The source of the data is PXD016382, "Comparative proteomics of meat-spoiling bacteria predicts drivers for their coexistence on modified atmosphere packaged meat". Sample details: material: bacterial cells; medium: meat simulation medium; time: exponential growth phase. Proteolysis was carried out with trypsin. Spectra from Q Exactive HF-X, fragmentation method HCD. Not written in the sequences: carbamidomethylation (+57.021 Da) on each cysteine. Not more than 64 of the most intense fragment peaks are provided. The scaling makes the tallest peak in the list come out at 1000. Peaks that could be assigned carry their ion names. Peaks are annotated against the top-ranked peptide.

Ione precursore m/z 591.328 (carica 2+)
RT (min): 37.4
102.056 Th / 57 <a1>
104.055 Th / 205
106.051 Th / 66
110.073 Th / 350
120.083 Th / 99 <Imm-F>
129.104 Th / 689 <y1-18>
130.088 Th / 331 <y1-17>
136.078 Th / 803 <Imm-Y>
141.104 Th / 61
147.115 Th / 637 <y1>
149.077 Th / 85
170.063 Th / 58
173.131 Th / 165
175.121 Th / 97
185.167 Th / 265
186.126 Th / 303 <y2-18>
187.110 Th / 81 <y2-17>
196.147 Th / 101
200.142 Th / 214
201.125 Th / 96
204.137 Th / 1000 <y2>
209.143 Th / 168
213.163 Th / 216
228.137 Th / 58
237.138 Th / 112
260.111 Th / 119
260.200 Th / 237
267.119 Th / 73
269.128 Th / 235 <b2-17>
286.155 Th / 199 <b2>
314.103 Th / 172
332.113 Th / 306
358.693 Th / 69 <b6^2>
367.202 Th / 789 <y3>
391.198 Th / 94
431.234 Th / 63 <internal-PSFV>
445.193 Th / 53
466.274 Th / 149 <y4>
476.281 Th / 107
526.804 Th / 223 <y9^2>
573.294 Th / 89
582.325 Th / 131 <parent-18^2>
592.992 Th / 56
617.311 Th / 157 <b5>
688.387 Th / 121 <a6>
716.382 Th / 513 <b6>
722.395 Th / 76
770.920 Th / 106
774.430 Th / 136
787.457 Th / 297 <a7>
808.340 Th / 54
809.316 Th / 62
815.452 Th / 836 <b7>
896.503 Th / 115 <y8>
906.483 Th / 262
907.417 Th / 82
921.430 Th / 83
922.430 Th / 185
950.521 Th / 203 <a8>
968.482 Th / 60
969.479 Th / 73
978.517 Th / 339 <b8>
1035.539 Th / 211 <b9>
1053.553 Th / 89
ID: ERPSFVVYGK 99%
Formula: C55H84N14O15 | Calculated mass: 1180.6241 Da | Matched intensity: 64% | Bond coverage: 7 of 9 | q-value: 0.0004 | Protein's organism: Carnobacterium maltaromaticum | Neutral mass: 1180.641 Da | Stretches of unproven order: P3-F5